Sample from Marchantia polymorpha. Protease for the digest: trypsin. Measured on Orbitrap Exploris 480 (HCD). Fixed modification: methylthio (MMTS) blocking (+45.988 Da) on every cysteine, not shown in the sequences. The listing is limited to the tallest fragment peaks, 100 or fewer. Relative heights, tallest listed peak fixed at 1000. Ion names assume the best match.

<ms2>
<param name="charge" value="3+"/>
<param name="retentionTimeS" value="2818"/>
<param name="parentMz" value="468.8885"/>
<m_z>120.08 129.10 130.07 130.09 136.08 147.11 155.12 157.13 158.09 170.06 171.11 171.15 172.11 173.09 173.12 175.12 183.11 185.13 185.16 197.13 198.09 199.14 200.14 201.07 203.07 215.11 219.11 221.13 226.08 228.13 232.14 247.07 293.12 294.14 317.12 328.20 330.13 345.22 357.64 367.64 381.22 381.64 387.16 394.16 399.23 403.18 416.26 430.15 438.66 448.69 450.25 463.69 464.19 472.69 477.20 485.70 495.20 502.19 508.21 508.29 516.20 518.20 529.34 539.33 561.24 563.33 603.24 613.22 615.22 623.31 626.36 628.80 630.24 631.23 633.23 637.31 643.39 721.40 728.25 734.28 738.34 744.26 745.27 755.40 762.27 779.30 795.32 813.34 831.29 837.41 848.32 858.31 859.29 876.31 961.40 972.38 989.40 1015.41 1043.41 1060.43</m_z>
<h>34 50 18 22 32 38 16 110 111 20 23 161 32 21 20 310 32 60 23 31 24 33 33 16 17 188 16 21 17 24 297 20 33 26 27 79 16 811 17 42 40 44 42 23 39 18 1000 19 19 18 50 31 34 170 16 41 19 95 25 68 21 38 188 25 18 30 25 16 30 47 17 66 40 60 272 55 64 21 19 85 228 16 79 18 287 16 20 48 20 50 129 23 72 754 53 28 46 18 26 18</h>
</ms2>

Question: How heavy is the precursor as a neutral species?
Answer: The neutral mass is 1403.644 Da, from (m/z − 1.00728) × 3.

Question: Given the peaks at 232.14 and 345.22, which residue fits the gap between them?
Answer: The residue matching the gap of 113.08 is leucine or isoleucine (L/I), residue mass 113.08.

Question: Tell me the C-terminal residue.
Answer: Arginine [R].

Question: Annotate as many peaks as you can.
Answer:
m/z 175.12: y1
m/z 232.14: y2
m/z 345.22: y3
m/z 173.12: y3^2
m/z 416.26: y4
m/z 529.34: y5
m/z 643.39: y6
m/z 637.31: y11^2
m/z 247.07: b2
m/z 403.18: b3
m/z 518.20: b4
m/z 633.23: b5
m/z 317.12: b5^2
m/z 762.27: b6
m/z 381.64: b6^2
m/z 876.31: b7
m/z 438.66: b7^2
m/z 989.40: b8
m/z 495.20: b8^2
m/z 1060.43: b9
m/z 158.09: y1-NH3
m/z 215.11: y2-NH3
m/z 328.20: y3-NH3
m/z 399.23: y4-NH3
m/z 626.36: y6-NH3
m/z 755.40: y7-NH3
m/z 628.80: y11-NH3^2
m/z 615.22: b5-H2O
m/z 744.26: b6-H2O
m/z 858.31: b7-H2O
m/z 859.29: b7-NH3
m/z 430.15: b7-NH3^2
m/z 972.38: b8-NH3
m/z 1043.41: b9-NH3
m/z 734.28: a6
m/z 848.32: a7
m/z 961.40: a8
m/z 157.13: internal-LA-CO
m/z 171.11: internal-LG
m/z 185.13: internal-LA
m/z 200.14: internal-NL-CO
m/z 228.13: internal-NL
m/z 387.16: internal-DRD
m/z 502.19: internal-DRDD
m/z 516.20: internal-RDDE

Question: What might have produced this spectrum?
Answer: MDRDDENLALGR (very high)
Likely interfering peptide: VVDDGLYR, 2+, precursor 468.74. Ions: b2 199.14, y4 508.29, y5 623.31, y6 738.34, y7 837.41